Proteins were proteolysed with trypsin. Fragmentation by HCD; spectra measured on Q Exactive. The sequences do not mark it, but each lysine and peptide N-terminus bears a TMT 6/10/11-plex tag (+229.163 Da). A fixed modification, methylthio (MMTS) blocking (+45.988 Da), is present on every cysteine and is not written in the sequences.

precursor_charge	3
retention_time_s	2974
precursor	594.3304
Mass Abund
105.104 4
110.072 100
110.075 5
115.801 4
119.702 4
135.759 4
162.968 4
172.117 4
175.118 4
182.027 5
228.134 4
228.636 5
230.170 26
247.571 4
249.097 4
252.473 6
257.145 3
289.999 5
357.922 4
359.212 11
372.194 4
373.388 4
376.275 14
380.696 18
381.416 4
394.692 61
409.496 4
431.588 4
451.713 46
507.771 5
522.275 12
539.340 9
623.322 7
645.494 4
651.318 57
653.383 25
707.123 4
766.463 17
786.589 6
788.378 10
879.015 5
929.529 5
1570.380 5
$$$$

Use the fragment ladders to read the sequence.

Taking the precursor at m/z 594.3304 with its charge of 3+, we get a neutral mass of 1779.969 Da.

Series: y; read from: C-terminus; start: water plus a proton (19.018):
y1 376.275: +357.257 = K(+229.16)
y2 539.340: +163.065 = Y
y3 653.383: +114.043 = N
y4 766.463: +113.080 = L/I
Intact peptide (MH+) less the final y ion: 1014.51 = residues left unassigned

From the N-terminus, the b series, with one proton (1.007) as its origin:
b1 359.212: +358.205 = maybe E, after taking off the terminal +229.16
b2 522.275: +163.063 = Y
b3 651.318: +129.043 = E
b4 788.378: +137.060 = H

Across the two ladders, b 788.378 to the complement of y 766.463: 227.14 = a gap that may be A + R, or L/I + N, or Q + V (this step gives no order)

Sequence with mass gaps: [358.205 Da]YEH[227.14 Da]LNYK. L is written for L/I.

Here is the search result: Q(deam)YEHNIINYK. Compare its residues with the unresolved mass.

358.205: (tmt)-Q(deam), 358.206 by calculation
227.14: NI, 227.127 by calculation
Total: 1779.956 Da calculated, 1779.969 Da from the precursor.

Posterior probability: 90%
Assignments:
y1: 376.28
y2: 539.34
y3: 653.38
y4: 766.46
b1: 359.21
b2: 522.28
b3: 651.32
b4: 788.38
b4++: 394.69
b5++: 451.71
a3: 623.32
int NI: 228.13
imm. H: 110.07
intact tag: 230.17